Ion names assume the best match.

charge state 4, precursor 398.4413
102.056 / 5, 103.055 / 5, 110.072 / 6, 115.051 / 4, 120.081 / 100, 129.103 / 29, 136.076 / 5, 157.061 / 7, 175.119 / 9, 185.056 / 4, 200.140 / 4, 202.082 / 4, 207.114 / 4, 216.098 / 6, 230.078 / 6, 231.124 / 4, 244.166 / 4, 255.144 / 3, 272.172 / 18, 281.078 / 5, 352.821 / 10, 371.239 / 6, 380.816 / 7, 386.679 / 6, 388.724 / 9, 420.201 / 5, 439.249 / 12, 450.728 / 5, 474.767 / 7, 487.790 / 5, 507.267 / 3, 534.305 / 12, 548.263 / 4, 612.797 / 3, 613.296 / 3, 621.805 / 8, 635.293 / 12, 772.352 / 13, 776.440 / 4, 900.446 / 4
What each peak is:
ion	m/z
y1 +R	175.119
y3 +NM	420.201
y4 +Q	548.263
y5 +S	635.293
y6 +H	772.352
y6(2+)	386.679
y7 +K	900.446
y7(2+)	450.728
y8(2+) +I	507.267
y10(2+) +DN	621.805
y10-H2O(2+)	612.797
y10-NH3(2+)	613.296
a2	207.114
internal SN	202.082
internal SQ	216.098
internal ND	230.078
H immonium	110.072
F immonium	120.081
Candidate: FSNDNIKHSQNMR 0.99
Elemental formula: C65H103N23O22S
Mass error: -0.5 ppm
Matched intensity: 54%
Source protein: Tektin-5 (TEKT5, Q96M29)
Protein's organism: Homo sapiens
Measured neutral mass: 1589.736 Da
Order not shown by the fragments: F1-N3, D4-N5, N11-M12

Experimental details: Organism: Homo sapiens. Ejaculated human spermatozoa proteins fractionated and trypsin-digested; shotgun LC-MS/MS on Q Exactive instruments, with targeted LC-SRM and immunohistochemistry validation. Recorded for this sample: material: ejaculated spermatozoa. Digest: trypsin. Note that fragmentation was by HCD.